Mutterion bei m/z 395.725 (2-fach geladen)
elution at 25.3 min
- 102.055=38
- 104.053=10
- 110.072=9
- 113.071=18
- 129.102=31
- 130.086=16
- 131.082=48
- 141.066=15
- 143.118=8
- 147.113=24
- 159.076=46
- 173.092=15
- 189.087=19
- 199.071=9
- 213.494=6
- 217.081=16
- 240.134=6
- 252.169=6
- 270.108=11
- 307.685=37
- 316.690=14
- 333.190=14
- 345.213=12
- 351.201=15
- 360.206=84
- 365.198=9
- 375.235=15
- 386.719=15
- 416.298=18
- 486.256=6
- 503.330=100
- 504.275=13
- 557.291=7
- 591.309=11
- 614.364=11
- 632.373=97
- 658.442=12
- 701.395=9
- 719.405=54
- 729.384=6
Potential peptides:
* ASEKSIR - 0.95
Modifications: none; Calculated mass: 789.4345 Da; Share of listed intensity explained: 73%; Bond coverage: 4 of 6; Protein: Ran-binding protein 3 (Ranbp3, Q9CT10); Order not fixed by the main ion series: S5-R7
Fragment annotation: {"immonium E": 102.055, "a2": 131.082, "b2-H2O": 141.066, "b2": 159.076, "int SE-CO": 189.087, "int SE-H2O": 199.071, "int SE": 217.081, "y4^2": 252.169, "b3-H2O": 270.108, "y5-H2O^2": 307.685, "y5^2": 316.690, "y6-H2O^2": 351.201, "y6^2": 360.206, "y3": 375.235, "precursor-H2O^2": 386.719, "y4": 503.330, "y5-H2O": 614.364, "y5": 632.373, "y6-H2O": 701.395, "y6": 719.405}

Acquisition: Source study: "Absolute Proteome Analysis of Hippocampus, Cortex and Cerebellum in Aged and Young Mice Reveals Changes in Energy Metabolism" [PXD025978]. Origin (species): Mus musculus. The proteins had been digested by trypsin. Mass spectrometer Q Exactive HF, fragmentation HCD.